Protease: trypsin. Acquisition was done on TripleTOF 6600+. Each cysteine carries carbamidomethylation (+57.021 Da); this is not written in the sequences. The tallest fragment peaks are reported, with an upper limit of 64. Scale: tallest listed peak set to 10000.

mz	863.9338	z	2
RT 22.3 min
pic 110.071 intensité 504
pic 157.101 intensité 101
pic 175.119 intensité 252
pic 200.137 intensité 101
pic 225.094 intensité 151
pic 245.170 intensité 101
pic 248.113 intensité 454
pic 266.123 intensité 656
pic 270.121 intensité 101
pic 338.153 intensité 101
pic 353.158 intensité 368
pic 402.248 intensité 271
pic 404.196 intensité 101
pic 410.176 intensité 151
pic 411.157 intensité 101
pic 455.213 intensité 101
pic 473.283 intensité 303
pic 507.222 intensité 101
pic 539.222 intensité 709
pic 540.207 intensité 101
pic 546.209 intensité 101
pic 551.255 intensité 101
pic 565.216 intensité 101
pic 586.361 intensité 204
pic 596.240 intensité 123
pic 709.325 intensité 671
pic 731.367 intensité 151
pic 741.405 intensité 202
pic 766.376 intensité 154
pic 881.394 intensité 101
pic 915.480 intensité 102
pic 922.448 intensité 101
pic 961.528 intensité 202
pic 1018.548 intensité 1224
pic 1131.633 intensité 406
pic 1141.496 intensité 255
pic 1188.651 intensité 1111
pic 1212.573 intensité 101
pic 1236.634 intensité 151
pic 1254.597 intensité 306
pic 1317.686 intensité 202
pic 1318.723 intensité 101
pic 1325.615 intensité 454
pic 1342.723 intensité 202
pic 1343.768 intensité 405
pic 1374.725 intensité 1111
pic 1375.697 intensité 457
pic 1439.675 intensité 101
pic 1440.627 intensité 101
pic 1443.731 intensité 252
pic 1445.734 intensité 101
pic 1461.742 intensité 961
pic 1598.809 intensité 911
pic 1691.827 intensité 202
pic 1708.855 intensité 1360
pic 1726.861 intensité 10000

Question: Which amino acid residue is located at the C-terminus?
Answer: Arginine (R)

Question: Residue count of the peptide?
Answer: 17 residues long.

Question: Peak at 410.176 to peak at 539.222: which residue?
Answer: The peaks are 129.046 apart, matching glutamate (E) with residue mass 129.043.

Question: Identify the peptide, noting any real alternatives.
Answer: GAHSGEGLGNNFLANIR
Confidence: high
Next best: none

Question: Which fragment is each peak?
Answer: immonium H 110.071, y1 175.119, b3-H2O 248.113, b3 266.123, b4 353.158, y3 402.248, b5 410.176, y4 473.283, b6 539.222, y5 586.361, b7 596.240, b8 709.325, y14++ 731.367, y8 961.528, y9 1018.548, y10 1131.633, b12 1141.496, y11 1188.651, b13 1254.597, y12 1317.686, b14 1325.615, y13 1374.725, b15 1439.675, y14-H2O 1443.731, y14 1461.742, y15 1598.809, prec 1726.861

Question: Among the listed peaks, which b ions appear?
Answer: b3, b4, b5, b6, b7, b8, b12, b13, b14 and b15.